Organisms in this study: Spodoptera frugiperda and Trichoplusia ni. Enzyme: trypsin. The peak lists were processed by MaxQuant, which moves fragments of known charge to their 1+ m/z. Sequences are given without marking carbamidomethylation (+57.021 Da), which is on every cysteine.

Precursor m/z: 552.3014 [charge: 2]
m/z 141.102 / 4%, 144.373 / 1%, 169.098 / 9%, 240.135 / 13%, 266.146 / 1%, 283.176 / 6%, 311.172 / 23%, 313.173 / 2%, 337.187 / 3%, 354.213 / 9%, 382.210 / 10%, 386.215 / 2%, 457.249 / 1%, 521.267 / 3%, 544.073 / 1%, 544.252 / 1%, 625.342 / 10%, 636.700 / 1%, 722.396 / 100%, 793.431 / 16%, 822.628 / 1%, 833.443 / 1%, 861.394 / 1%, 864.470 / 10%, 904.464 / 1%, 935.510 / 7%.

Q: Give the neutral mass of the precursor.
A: 1102.588 Da, calculated as (m/z − 1.00728) × 2.

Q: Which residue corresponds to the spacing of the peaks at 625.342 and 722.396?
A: gap=97.054; residue=proline (P); residue mass=97.053

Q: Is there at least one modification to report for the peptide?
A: No, none to report.

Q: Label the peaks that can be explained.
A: y4 (386.22); y5 +A (457.25); y7 +PA (625.34); y7^2 (313.17); y8 +P (722.40); y9 +A (793.43); y10 +A (864.47); y11 +A (935.51); b2 +AP (169.10); b3 +A (240.14); b4 +A (311.17); b5 +A (382.21); a2 (141.10); a4 (283.18); a5 (354.21); int(AAPP) (337.19)

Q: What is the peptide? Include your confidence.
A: APAAAPPAAPGGR, 99%